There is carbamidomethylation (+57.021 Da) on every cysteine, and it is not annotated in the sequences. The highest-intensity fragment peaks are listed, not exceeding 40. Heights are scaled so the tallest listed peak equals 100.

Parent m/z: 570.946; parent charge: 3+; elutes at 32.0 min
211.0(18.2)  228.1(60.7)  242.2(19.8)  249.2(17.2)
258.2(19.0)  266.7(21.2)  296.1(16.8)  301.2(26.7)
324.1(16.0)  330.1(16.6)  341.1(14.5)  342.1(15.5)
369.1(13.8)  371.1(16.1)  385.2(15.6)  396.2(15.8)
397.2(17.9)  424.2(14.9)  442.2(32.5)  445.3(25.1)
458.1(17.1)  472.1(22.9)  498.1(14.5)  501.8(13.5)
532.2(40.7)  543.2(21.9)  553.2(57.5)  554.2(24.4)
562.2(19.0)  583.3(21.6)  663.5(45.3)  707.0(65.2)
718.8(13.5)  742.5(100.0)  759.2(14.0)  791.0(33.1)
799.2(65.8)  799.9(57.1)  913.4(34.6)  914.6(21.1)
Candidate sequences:
1. INASCYLIEDGSGRR - 0.99
Modified residues: only the fixed ones
Chemical formula: C70H115N23O25S
Intensity explained: 46%
Bond coverage: 9 of 14
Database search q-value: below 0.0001
Protein match: Uncharacterized protein YtrP (ytrP, O34325)
Position in protein: 74-88
Taxon: Bacillus subtilis
Identified fragments:
211.0(18.2)(b_2-NH3)  228.1(60.7)(b_2)  242.2(19.8)(unassigned)  249.2(17.2)(unassigned)
258.2(19.0)(unassigned)  266.7(21.2)(y_5++)  296.1(16.8)(unassigned)  301.2(26.7)(unassigned)
324.1(16.0)(y_6++)  330.1(16.6)(unassigned)  341.1(14.5)(unassigned)  342.1(15.5)(unassigned)
369.1(13.8)(unassigned)  371.1(16.1)(y_3-NH3)  385.2(15.6)(unassigned)  396.2(15.8)(unassigned)
397.2(17.9)(unassigned)  424.2(14.9)(unassigned)  442.2(32.5)(unassigned)  445.3(25.1)(y_8++)
458.1(17.1)(unassigned)  472.1(22.9)(unassigned)  498.1(14.5)(unassigned)  501.8(13.5)(y_9++)
532.2(40.7)(y_5)  543.2(21.9)(unassigned)  553.2(57.5)(unassigned)  554.2(24.4)(unassigned)
562.2(19.0)(unassigned)  583.3(21.6)(y_10++)  663.5(45.3)(y_11++)  707.0(65.2)(y_12++)
718.8(13.5)(unassigned)  742.5(100.0)(y_13++)  759.2(14.0)(unassigned)  791.0(33.1)(unassigned)
799.2(65.8)(y_14++)  799.9(57.1)(unassigned)  913.4(34.6)(unassigned)  914.6(21.1)(unassigned)

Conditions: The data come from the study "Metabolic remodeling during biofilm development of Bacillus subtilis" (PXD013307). The sample was sourced from Bacillus subtilis subsp. subtilis NCIB 3610 = ATCC 6051 = DSM 10. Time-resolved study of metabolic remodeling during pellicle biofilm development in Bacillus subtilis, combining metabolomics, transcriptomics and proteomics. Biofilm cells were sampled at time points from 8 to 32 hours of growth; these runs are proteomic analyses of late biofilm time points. Experimental condition: strain: NCIB 3610; material: pellicle biofilm cells; time: 32 h. The digesting enzyme was trypsin. Fragmentation technique: HCD. Fragments were measured at unit resolution, so match them within 0.5 m/z.